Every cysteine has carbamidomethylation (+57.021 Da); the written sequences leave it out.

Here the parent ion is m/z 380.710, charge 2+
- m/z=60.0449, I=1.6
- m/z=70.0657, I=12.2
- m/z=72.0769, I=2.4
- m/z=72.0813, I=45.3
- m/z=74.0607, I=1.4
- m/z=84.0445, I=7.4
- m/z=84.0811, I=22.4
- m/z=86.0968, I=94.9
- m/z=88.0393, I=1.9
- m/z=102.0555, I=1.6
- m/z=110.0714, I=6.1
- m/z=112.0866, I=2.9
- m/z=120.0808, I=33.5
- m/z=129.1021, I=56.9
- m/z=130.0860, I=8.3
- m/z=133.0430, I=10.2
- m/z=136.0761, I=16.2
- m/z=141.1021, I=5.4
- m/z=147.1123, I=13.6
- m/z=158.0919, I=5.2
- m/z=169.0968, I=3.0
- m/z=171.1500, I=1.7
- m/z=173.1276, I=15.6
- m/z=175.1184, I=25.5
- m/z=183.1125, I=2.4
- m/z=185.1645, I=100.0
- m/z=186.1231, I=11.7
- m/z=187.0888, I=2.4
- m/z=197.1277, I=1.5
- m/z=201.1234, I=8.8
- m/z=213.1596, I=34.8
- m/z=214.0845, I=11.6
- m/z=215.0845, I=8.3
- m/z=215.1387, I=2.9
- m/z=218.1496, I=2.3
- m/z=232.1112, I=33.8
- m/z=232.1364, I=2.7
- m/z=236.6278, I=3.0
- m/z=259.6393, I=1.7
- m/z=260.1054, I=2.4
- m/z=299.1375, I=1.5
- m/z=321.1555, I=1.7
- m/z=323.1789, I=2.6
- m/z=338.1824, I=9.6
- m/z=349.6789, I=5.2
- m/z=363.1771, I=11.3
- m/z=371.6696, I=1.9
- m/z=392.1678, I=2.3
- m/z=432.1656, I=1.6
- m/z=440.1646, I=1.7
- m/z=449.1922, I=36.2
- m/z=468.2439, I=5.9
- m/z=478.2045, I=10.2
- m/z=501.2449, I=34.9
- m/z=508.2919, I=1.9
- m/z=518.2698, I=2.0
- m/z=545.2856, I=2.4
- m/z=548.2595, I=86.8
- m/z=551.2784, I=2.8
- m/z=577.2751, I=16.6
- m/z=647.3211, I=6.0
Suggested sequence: LVVGCGR
Reliability: secure, 99%
Modified residues: only the fixed ones
Calculated monoisotopic mass: 759.4061 Da
Bonds covered: 6 of 6
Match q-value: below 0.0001
From protein: Regucalcin (100113493, A0A7M7R298)
Position in protein: 70-76
Protein's organism: Nasonia vitripennis
Measured neutral mass: 759.405 Da
Fragment matches: imm(V) 72.0813, imm(L/I) 86.0968, imm(R-NH3) 112.0866, imm(C(cam)) 133.0430, y1-NH3 158.0919, y1 175.1184, a2 185.1645, b2 213.1596, y2 232.1364, y3 392.1678, y4-NH3 432.1656, y4 449.1922, y5 548.2595, y6 647.3211

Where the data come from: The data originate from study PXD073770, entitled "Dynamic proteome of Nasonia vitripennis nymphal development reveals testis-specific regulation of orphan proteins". Sample species: Nasonia vitripennis. Digested with trypsin. Measured on Q Exactive HF.